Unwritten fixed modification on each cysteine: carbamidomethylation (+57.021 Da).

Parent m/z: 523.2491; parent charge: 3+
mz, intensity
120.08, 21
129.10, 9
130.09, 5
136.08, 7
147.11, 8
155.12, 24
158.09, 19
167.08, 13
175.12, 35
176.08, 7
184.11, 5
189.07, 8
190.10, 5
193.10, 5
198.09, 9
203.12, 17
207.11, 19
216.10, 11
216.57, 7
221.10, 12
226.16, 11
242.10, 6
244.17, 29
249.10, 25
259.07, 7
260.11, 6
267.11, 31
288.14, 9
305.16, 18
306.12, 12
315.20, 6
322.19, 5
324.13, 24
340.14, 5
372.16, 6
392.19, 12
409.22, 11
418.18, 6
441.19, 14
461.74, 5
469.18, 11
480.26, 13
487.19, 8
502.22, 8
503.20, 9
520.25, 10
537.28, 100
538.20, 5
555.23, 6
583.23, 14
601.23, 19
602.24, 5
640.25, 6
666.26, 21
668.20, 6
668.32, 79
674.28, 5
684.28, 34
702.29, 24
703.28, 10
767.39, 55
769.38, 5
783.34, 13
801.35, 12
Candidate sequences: {"EHGYNTVVMGASFR": "near certain, 99%"}
PTMs: none
Formula: C68H102N20O21S
Monoisotopic mass: 1566.7249 Da
Mass error: +0.4 ppm
Matched intensity: 67%
From protein: Transaldolase (tal, B4F2V2)
Location: 215-228
Neutral mass: 1566.725 Da
Ions assigned:
175.12 → y1
322.19 → y2
409.22 → y3
480.26 → y4
537.28 → y5
668.32 → y6
767.39 → y7
267.11 → b2
324.13 → b3
487.19 → b4
601.23 → b5
702.29 → b6
801.35 → b7
158.09 → y1-NH3
305.16 → y2-NH3
392.19 → y3-NH3
520.25 → y5-NH3
249.10 → b2-H2O
306.12 → b3-H2O
469.18 → b4-H2O
583.23 → b5-H2O
684.28 → b6-H2O
783.34 → b7-H2O
189.07 → internal-MG
198.09 → internal-NT-H2O
216.10 → internal-NT
260.11 → internal-MGA
288.14 → internal-VMG
120.08 → F immonium
136.08 → Y immonium

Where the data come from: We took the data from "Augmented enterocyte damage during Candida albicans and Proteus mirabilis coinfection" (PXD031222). The study covers Candida albicans and Proteus mirabilis HI4320. The protease used was trypsin. Data were collected on Q Exactive HF.